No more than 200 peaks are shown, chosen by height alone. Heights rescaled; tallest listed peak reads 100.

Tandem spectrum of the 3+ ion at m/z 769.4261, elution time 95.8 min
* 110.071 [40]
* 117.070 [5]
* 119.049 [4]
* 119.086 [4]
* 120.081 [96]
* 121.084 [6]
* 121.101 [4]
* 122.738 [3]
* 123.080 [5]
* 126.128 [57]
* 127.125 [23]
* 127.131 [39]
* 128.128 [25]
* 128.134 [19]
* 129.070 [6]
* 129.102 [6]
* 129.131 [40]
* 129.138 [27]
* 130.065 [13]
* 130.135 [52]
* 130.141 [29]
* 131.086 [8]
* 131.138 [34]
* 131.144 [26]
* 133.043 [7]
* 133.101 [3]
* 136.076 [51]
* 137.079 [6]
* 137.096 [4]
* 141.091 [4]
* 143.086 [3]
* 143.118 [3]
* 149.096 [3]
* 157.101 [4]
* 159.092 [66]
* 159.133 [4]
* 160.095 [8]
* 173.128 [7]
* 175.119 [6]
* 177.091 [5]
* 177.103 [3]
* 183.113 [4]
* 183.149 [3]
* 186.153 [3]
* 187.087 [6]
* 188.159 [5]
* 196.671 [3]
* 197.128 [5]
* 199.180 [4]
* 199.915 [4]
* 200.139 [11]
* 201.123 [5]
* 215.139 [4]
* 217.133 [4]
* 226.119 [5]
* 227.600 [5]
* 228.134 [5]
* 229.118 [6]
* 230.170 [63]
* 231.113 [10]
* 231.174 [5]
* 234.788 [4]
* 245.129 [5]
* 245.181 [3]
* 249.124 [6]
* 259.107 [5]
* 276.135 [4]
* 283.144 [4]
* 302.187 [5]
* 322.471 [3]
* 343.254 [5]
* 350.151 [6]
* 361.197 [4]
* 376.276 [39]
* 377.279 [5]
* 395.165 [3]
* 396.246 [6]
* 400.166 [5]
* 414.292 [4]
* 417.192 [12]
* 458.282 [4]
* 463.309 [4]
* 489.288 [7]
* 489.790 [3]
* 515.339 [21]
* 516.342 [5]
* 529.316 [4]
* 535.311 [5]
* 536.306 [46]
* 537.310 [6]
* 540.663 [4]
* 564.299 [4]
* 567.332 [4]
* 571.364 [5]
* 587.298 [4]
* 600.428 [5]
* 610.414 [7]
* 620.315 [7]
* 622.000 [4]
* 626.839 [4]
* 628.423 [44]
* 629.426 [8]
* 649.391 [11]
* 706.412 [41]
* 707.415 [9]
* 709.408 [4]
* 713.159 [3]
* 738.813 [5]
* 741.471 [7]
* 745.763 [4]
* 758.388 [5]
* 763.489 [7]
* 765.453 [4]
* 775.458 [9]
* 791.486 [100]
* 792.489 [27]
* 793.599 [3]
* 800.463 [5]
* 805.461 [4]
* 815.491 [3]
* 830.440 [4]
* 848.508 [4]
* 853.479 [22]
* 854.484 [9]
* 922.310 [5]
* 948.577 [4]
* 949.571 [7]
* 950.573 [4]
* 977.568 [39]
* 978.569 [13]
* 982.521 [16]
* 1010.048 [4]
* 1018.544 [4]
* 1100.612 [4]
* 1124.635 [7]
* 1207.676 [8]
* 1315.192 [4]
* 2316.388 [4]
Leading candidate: (tmt)-LATIYWFTVEFGLC(cam)K(tmt)
Confidence: firm, 99%
Calculated monoisotopic mass: 2305.2586 Da | Precursor mass error: -0.9 ppm | Bonds covered: 13 of 14 | Source protein: Phenylalanine-4-hydroxylase (Pah, P16331) | Measured neutral mass: 2305.256 Da | Order not shown by the fragments: T8-V9
Peak annotations: 120.081: imm F | 121.084: imm F iso1 | 126.128: tag reporter | 127.125: tag reporter | 127.131: tag reporter | 128.128: tag reporter | 128.134: tag reporter | 129.131: tag reporter | 129.138: tag reporter | 130.135: tag reporter | 130.141: tag reporter | 131.138: tag reporter | 131.144: tag reporter | 133.043: imm C(cam) | 136.076: imm Y | 137.079: imm Y iso1 | 159.092: imm W | 160.095: imm W iso1 | 173.128: int(TV-CO) | 183.113: int(TV-H2O) | 197.128: int(TI-H2O) | 201.123: int(TV) | 215.139: int(TI) | 229.118: int(VE) | 230.170: whole tag | 231.113: int(FT-H2O) | 231.174: whole tag iso1 | 249.124: int(FT) | 343.254: b1 | 350.151: int(YW) | 376.276: y1 | 377.279: y1 iso1 | 414.292: b2 | 515.339: b3 | 516.342: b3 iso1 | 536.306: y2 | 537.310: y2 iso1 | 600.428: a4 | 610.414: b4-H2O | 628.423: b4 | 629.426: b4 iso1 | 649.391: y3 | 706.412: y4 | 707.415: y4 iso1 | 763.489: a5 | 791.486: b5 | 792.489: b5 iso1 | 853.479: y5 | 854.484: y5 iso1 | 949.571: a6 | 950.573: a6 iso1 | 977.568: b6 | 978.569: b6 iso1 | 982.521: y6 | 1124.635: b7 | 1207.676: b8-H2O

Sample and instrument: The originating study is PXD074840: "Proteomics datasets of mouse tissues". Sample from Mus musculus. Conditions of this sample: strain: C57BL/6N; sex: male and female mixed in TMT set. The sample was digested using trypsin. Fragmentation: HCD; instrument: Orbitrap Exploris 240.